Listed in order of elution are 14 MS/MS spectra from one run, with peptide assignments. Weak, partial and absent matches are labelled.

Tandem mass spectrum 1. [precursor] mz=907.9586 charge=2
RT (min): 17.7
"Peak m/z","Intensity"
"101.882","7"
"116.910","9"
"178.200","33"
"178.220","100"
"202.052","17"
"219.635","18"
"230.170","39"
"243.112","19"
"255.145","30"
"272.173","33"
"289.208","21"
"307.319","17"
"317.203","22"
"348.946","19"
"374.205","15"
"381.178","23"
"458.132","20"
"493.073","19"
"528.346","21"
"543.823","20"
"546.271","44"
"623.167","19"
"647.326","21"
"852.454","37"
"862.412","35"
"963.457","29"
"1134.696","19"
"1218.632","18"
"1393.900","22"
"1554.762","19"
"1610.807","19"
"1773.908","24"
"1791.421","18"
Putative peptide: [+229.1629]-SNDTSQTPPGETVPR (0.90)
Formula: C72[13C]4H124N21[15N]O29; Calculated monoisotopic mass: 1813.9009 Da; Protein: Calpastatin (Cast, P51125)
Fragment ions:
* 230.170 = intact tag
* 255.145 = y2-NH3
* 272.173 = y2
* 289.208 = a1
* 317.203 = b1
* 381.178 = PPGE internal
* 546.271 = b3
* 647.326 = b4
* 852.454 = y8
* 862.412 = b6
* 963.457 = b7

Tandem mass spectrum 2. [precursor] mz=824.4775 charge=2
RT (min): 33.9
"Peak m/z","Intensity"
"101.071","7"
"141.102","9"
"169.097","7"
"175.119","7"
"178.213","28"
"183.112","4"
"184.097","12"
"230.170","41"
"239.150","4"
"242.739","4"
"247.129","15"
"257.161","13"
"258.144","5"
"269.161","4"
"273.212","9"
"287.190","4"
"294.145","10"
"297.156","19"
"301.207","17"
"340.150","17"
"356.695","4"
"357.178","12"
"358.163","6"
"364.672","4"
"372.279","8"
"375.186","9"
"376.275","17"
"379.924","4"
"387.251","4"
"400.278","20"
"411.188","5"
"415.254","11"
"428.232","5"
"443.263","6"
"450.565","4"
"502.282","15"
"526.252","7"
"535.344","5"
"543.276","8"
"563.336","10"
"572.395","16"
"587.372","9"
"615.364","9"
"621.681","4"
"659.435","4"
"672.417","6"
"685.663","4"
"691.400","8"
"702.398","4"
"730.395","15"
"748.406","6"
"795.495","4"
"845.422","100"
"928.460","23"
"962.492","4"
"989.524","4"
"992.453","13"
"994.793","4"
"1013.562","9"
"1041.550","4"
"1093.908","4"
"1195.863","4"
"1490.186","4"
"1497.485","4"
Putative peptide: [+229.1629]-AVYQGPGSSPVK[+229.1629] (0.99)
Formula: C69[13C]8H124N16[15N]2O21; Calculated monoisotopic mass: 1646.9398 Da; Protein: Catechol O-methyltransferase (Comt, O88587)
Fragment ions:
* 101.071 = immonium Q
* 230.170 = intact tag
* 273.212 = a1
* 301.207 = b1
* 372.279 = a2
* 376.275 = y1
* 400.278 = b2
* 535.344 = a3
* 563.336 = b3
* 572.395 = y3
* 659.435 = y4
* 691.400 = b4
* 730.395 = b5-H2O
* 748.406 = b5
* 989.524 = b8

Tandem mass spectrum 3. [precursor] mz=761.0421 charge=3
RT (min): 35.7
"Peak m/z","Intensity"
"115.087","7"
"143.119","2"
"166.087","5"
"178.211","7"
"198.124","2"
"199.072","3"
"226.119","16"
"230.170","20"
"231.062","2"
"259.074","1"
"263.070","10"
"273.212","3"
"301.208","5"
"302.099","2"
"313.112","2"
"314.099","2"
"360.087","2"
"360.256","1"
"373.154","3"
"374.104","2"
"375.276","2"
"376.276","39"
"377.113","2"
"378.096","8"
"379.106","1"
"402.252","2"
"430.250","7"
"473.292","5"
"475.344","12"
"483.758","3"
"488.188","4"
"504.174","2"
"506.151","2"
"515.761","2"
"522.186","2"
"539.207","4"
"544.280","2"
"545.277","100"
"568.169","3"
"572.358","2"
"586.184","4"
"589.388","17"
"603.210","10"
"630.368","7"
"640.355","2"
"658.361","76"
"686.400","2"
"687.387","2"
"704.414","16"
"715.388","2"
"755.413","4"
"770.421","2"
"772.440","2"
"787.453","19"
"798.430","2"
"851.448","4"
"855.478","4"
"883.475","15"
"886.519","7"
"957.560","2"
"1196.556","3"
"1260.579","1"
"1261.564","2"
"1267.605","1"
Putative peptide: [+229.1629]-AEDLPQM[+15.9949]DDAVM[+15.9949]DNVK[+229.1629] (0.99)
Formula: C89[13C]8H159N21[15N]2O35S2; Calculated monoisotopic mass: 2280.1019 Da; Protein: Dysferlin (Dysf, Q9ESD7)
Fragment ions:
* 198.124 = PQ-CO internal
* 226.119 = PQ internal
* 230.170 = intact tag
* 231.062 = DD internal
* 263.070 = M[+15.9949]D internal
* 273.212 = a1
* 301.208 = b1
* 302.099 = DDA internal
* 373.154 = PQM[+15.9949] internal
* 376.276 = y1
* 377.113 = M[+15.9949]DN internal
* 378.096 = M[+15.9949]DD internal
* 402.252 = a2
* 430.250 = b2
* 475.344 = y2
* 545.277 = b3
* 572.358 = y3-NH3
* 589.388 = y3
* 603.210 = PQM[+15.9949]DD internal
* 630.368 = a4
* 640.355 = b4-H2O
* 658.361 = b4
* 686.400 = y4-H2O
* 687.387 = y4-NH3
* 704.414 = y4
* 755.413 = b5
* 787.453 = y5-CH4SO
* 851.448 = y5
* 855.478 = a6
* 883.475 = b6
* 886.519 = y6-CH4SO
* 957.560 = y7-CH4SO
* 1196.556 = b9-CH4SO
* 1267.605 = b10-CH4SO

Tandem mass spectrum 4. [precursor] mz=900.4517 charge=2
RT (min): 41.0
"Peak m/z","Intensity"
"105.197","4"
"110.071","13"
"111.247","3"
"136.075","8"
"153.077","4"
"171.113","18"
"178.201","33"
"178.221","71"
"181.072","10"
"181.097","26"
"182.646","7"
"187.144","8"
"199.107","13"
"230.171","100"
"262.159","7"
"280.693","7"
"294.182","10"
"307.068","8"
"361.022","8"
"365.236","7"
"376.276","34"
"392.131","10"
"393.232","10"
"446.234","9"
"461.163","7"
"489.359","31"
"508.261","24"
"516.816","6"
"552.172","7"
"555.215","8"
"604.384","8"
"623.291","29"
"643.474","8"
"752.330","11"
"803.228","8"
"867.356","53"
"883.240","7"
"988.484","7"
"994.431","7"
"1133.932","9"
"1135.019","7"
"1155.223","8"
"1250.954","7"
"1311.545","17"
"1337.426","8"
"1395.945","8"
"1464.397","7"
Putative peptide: [+229.1629]-YDDEDISEDIK[+229.1629] (0.99)
Formula: C72[13C]8H124N14[15N]2O30; Calculated monoisotopic mass: 1798.8878 Da; Protein: V-type proton ATPase subunit H (Atp6v1h, Q8BVE3)
Fragment ions:
* 136.075 = immonium Y
* 230.171 = intact tag
* 365.236 = a1
* 376.276 = y1
* 393.232 = b1
* 489.359 = y2
* 508.261 = b2
* 604.384 = y3
* 623.291 = b3
* 752.330 = b4
* 867.356 = b5
* 1311.545 = b9

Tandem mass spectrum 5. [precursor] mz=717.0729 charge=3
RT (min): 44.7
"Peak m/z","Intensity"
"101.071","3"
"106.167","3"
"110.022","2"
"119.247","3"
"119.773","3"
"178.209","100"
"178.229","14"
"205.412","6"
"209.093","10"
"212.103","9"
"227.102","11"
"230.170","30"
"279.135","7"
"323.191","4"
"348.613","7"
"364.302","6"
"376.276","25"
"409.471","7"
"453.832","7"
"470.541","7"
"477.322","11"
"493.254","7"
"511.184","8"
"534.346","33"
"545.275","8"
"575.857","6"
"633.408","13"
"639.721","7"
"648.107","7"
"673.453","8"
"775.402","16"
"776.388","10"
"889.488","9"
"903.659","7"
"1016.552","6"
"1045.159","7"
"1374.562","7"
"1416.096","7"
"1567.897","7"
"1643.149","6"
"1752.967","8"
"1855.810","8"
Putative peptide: [+229.1629]-GM[+15.9949]VQGGLGATQSALVGTK[+229.1629] (0.90)
Formula: C86[13C]8H163N23[15N]2O29S; Calculated monoisotopic mass: 2148.1978 Da; Protein: Perilipin-4 (Plin4, O88492)
Fragment ions:
* 101.071 = immonium Q
* 230.170 = intact tag
* 376.276 = y1
* 477.322 = y2
* 534.346 = y3
* 633.408 = y4
* 775.402 = b6
* 1016.552 = b9

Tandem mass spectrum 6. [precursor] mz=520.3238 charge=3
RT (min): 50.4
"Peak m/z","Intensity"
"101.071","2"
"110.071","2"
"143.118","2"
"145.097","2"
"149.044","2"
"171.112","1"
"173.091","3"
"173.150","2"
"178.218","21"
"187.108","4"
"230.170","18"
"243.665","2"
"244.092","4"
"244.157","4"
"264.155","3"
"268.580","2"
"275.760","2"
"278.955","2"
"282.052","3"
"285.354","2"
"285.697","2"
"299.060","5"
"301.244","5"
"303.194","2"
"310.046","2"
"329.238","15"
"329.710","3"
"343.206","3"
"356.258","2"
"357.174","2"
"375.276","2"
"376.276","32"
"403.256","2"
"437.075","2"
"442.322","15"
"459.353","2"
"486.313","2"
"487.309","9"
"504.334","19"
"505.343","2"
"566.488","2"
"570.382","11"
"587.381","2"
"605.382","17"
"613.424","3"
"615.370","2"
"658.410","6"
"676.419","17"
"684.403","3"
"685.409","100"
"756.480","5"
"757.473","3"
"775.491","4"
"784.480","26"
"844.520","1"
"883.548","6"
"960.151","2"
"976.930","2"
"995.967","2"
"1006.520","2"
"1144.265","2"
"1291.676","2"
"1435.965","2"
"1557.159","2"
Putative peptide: [+229.1629]-VLQDVVATQK[+229.1629] (0.99)
Formula: C64[13C]8H125N15[15N]2O20; Calculated monoisotopic mass: 1557.9496 Da; Protein: Obscurin (Obscn, A2AAJ9)
Fragment ions:
* 101.071 = immonium Q
* 143.118 = VA-CO internal
* 145.097 = AT-CO internal
* 171.112 = VA internal
* 173.091 = AT internal
* 230.170 = intact tag
* 244.092 = QD internal
* 244.157 = y2-NH3++
* 301.244 = a1
* 303.194 = y3++
* 329.238 = b1
* 329.710 = y4-H2O++
* 357.174 = LQD internal
* 376.276 = y1
* 442.322 = b2
* 487.309 = y2-NH3
* 504.334 = y2
* 570.382 = b3
* 605.382 = y3
* 658.410 = y4-H2O
* 676.419 = y4
* 685.409 = b4
* 756.480 = a5
* 757.473 = y5-H2O
* 775.491 = y5
* 784.480 = b5
* 883.548 = b6

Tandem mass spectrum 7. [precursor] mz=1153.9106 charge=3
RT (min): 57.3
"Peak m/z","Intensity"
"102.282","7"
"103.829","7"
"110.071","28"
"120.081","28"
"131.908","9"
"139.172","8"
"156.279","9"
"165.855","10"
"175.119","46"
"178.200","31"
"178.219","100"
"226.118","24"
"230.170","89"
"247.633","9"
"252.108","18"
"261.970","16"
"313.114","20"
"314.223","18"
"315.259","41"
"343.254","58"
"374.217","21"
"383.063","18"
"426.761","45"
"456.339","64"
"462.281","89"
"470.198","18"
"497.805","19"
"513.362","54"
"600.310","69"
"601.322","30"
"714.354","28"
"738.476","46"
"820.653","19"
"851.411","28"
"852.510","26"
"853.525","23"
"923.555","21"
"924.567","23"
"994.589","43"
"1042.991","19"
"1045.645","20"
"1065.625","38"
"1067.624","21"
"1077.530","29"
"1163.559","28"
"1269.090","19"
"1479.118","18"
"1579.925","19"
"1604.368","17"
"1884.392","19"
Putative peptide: [+229.1629]-LLGPQNAAAVFQAQNSDVQDSPQHNPEQAR (0.90)
Formula: C144[13C]4H232N45[15N]O50; Calculated monoisotopic mass: 3458.7130 Da; Protein: Myotilin (Myot, Q9JIF9)
Fragment ions:
* 110.071 = immonium H
* 120.081 = immonium F
* 175.119 = y1
* 226.118 = PQ internal
* 230.170 = intact tag
* 252.108 = HN internal
* 315.259 = a1
* 343.254 = b1
* 374.217 = y3
* 456.339 = b2
* 513.362 = b3
* 600.310 = y5
* 714.354 = y6
* 738.476 = b5
* 851.411 = y7
* 852.510 = b6
* 923.555 = b7
* 924.567 = b7 isotope
* 994.589 = b8
* 1065.625 = b9
* 1163.559 = y10
* 1269.090 = y23++

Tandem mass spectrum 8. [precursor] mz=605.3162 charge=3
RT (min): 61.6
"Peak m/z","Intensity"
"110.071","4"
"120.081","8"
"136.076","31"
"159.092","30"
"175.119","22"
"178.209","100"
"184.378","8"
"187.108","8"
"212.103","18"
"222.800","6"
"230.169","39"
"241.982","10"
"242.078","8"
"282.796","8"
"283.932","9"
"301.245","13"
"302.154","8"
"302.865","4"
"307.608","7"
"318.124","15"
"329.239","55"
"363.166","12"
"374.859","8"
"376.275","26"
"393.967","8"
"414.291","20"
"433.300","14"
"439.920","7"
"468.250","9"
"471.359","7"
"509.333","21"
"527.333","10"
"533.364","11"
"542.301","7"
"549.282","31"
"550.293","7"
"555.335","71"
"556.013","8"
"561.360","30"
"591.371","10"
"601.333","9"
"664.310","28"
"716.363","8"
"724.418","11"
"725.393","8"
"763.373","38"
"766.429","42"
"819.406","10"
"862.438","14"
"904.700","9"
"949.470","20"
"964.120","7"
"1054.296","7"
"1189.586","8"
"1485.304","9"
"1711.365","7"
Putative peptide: [+229.1629]-ALFYPYNDSPELR (0.99)
Formula: C82[13C]4H125N18[15N]O24; Calculated monoisotopic mass: 1812.9249 Da
Fragment ions:
* 120.081 = immonium F
* 136.076 = immonium Y
* 175.119 = y1
* 230.169 = intact tag
* 414.291 = b2
* 533.364 = a3
* 561.360 = b3
* 601.333 = y5
* 716.363 = y6
* 724.418 = b4

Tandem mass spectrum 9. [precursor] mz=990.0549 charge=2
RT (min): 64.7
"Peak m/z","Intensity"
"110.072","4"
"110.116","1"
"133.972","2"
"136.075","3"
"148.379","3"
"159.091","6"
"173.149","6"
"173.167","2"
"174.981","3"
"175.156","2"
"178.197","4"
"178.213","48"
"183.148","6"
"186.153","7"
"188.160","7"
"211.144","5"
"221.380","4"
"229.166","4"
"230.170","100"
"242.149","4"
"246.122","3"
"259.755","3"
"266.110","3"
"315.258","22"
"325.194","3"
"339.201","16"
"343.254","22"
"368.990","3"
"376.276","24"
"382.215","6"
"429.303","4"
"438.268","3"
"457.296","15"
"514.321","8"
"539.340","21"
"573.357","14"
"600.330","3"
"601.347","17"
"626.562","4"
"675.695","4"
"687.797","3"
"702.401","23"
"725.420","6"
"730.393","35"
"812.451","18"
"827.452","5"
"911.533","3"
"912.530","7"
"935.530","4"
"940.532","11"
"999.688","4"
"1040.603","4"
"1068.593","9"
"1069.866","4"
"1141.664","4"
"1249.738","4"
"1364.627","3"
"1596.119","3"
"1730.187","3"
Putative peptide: [+229.1629]-INGSEPLQVSWYK[+229.1629] (0.99)
Formula: C86[13C]8H145N19[15N]2O25; Calculated monoisotopic mass: 1978.0930 Da; Protein: Titin (Ttn, A2ASS6)
Fragment ions:
* 136.075 = immonium Y
* 159.091 = immonium W
* 183.148 = PL-CO internal
* 211.144 = PL internal
* 230.170 = intact tag
* 242.149 = LQ internal
* 315.258 = a1
* 339.201 = PLQ internal
* 343.254 = b1
* 376.276 = y1
* 429.303 = a2
* 457.296 = b2
* 514.321 = b3
* 539.340 = y2
* 573.357 = a4
* 601.347 = b4
* 702.401 = a5
* 725.420 = y3
* 730.393 = b5
* 812.451 = y4
* 827.452 = b6
* 911.533 = y5
* 940.532 = b7
* 1040.603 = a8
* 1068.593 = b8

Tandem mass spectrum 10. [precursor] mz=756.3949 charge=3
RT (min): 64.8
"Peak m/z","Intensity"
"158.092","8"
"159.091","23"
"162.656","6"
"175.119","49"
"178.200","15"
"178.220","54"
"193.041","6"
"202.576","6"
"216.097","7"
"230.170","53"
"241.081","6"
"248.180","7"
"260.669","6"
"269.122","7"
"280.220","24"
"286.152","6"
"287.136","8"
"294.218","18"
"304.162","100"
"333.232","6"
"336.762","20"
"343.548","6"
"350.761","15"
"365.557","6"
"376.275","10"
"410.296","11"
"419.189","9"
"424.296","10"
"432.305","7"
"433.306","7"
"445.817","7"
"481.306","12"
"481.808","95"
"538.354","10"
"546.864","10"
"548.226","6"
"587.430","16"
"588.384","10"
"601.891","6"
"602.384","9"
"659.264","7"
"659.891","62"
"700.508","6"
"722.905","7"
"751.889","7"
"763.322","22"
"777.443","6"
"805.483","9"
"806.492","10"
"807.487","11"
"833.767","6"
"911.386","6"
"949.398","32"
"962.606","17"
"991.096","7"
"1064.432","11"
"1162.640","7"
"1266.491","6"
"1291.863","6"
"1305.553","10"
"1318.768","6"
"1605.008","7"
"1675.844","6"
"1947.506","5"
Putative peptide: [+229.1629]-K[+229.1629]IFDLQDWSQEDER (0.99)
Formula: C95[13C]8H157N23[15N]2O32; Calculated monoisotopic mass: 2266.1636 Da; Protein: Succinate--CoA ligase [ADP-forming] subunit beta, mitochondrial (Sucla2, Q9Z2I9)
Fragment ions:
* 158.092 = y1-NH3
* 159.091 = immonium W
* 175.119 = y1
* 216.097 = SQ internal
* 230.170 = intact tag
* 286.152 = y2-H2O
* 287.136 = y2-NH3
* 294.218 = b1++
* 304.162 = y2
* 350.761 = b2++
* 419.189 = y3
* 424.296 = b3++
* 481.808 = b4++
* 538.354 = b5++
* 548.226 = y4
* 587.430 = b1
* 602.384 = b6++
* 659.264 = y5-NH3
* 659.891 = b7++
* 700.508 = b2
* 763.322 = y6
* 949.398 = y7
* 962.606 = b4
* 1064.432 = y8
* 1305.553 = y10
* 1318.768 = b7

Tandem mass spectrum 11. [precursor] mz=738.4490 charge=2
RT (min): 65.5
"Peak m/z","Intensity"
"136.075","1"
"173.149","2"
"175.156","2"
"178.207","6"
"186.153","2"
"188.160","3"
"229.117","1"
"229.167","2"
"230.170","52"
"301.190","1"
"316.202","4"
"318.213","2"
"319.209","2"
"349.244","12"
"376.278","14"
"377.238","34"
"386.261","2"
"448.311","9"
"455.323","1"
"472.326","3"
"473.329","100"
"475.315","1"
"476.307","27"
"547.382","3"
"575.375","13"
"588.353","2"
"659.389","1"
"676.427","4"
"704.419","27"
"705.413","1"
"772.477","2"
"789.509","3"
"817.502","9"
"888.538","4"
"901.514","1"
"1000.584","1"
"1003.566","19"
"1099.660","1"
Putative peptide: [+229.1629]-FVVELADPK[+229.1629] (0.99)
Formula: C64[13C]8H116N12[15N]2O18; Calculated monoisotopic mass: 1474.8801 Da; Protein: Myosin-binding protein C, slow-type (Mybpc1, A0A571BEN1)
Fragment ions:
* 229.117 = VE internal
* 230.170 = intact tag
* 349.244 = a1
* 376.278 = y1
* 377.238 = b1
* 448.311 = a2
* 473.329 = y2
* 476.307 = b2
* 547.382 = a3
* 575.375 = b3
* 588.353 = y3
* 659.389 = y4
* 676.427 = a4
* 704.419 = b4
* 772.477 = y5
* 789.509 = a5
* 817.502 = b5
* 888.538 = b6
* 901.514 = y6
* 1000.584 = y7
* 1003.566 = b7
* 1099.660 = y8

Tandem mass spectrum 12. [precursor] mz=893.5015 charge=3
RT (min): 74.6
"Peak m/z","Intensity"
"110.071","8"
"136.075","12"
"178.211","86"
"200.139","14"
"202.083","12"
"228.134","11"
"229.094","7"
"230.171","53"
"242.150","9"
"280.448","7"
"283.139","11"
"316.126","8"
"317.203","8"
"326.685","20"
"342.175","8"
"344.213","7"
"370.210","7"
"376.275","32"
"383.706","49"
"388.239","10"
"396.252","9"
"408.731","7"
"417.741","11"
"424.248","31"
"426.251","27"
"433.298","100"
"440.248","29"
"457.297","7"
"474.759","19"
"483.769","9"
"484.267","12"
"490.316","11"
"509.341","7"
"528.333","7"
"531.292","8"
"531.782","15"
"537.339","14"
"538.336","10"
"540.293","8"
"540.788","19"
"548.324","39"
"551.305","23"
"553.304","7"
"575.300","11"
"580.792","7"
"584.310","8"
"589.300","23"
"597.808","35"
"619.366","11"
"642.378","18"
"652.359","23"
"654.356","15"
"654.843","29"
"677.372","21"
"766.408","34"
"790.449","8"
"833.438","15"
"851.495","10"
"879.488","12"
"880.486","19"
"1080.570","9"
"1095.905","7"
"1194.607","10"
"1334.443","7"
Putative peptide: [+229.1629]-GHLDNISNNLLIGAINIENGK[+229.1629] picked at isotope +1 (0.80) / something unlisted (0.20)
Fragment ions:
* 110.071 = immonium H
* 200.139 = NI-CO internal
* 202.083 = SN internal
* 228.134 = NI internal
* 229.094 = NN internal
* 230.171 = intact tag
* 242.150 = IGA internal
* 316.126 = SNN internal
* 326.685 = b4++
* 342.175 = NNL internal
* 376.275 = y1
* 383.706 = b5++
* 396.252 = a2
* 424.248 = b2
* 433.298 = y2
* 440.248 = b6++
* 474.759 = b7-H2O++
* 483.769 = b7++
* 484.267 = b7++ isotope
* 509.341 = a3
* 531.782 = b8-H2O++
* 537.339 = b3
* 540.788 = b8++
* 589.300 = b9-NH3++
* 597.808 = b9++
* 652.359 = b4
* 654.356 = b10++
* 766.408 = b5
* 851.495 = a6
* 879.488 = b6
* 880.486 = b6 isotope
* 1080.570 = b8
* 1194.607 = b9

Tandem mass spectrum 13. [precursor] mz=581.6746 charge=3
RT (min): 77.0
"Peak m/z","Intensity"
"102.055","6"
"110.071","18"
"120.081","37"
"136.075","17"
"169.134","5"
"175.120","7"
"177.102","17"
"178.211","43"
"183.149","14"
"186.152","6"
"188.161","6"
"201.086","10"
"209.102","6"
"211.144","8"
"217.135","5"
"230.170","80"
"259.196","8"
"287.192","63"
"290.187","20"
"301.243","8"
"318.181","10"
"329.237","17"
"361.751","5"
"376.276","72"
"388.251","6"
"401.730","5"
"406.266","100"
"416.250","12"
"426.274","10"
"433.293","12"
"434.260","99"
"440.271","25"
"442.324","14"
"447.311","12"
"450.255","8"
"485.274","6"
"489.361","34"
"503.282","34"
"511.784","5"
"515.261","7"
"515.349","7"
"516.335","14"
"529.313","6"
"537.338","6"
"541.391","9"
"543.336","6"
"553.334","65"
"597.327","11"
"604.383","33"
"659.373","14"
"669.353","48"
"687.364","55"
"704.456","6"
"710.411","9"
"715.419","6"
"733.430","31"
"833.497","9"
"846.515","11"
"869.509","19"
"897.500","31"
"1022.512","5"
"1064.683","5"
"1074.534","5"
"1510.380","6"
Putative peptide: [+229.1629]-WSPSPLIEDLK[+229.1629] (0.99)
Formula: C76[13C]8H133N15[15N]2O22; Calculated monoisotopic mass: 1742.0020 Da
Fragment ions:
* 102.055 = immonium E
* 230.170 = intact tag
* 376.276 = y1
* 388.251 = a1
* 416.250 = b1
* 485.274 = b2-H2O
* 489.361 = y2
* 503.282 = b2
* 604.383 = y3
* 659.373 = a4
* 669.353 = b4-H2O
* 687.364 = b4
* 715.419 = y4-H2O
* 733.430 = y4
* 846.515 = y5
* 869.509 = a6
* 897.500 = b6

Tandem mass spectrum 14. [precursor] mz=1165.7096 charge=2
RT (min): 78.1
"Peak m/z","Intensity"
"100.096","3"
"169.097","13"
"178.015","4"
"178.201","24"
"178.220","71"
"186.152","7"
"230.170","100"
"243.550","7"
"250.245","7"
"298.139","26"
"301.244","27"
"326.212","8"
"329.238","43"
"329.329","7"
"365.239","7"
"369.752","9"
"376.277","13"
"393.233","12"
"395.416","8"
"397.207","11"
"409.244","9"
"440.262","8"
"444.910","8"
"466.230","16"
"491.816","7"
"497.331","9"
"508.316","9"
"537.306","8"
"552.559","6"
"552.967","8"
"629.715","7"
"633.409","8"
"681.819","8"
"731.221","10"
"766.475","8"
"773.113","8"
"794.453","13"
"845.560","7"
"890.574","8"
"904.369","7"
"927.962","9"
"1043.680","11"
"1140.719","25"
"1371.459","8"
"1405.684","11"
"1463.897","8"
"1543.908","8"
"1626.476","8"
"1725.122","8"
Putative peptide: [+229.1629]-VPAPAEVPVTPPTLVSGLK[+229.1629] (0.90)
Formula: C103[13C]8H186N22[15N]2O29; Calculated monoisotopic mass: 2329.4027 Da; Protein: Titin (Ttn, A2ASS6)
Fragment ions:
* 230.170 = intact tag
* 298.139 = PAE internal
* 301.244 = a1
* 329.238 = b1
* 376.277 = y1
* 397.207 = PAEV internal
* 409.244 = PPTL internal
* 466.230 = PAPAE internal
* 497.331 = b3
* 508.316 = PPTLV internal
* 633.409 = y4
* 794.453 = b6
* 845.560 = y6
* 1043.680 = y8
* 1140.719 = y9

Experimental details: The sample is from Mus musculus. Conditions of this sample: run type: fraction series; material: tibialis anterior muscle. The enzyme used for digestion was trypsin. Data were collected with HCD fragmentation on LTQ Orbitrap Elite.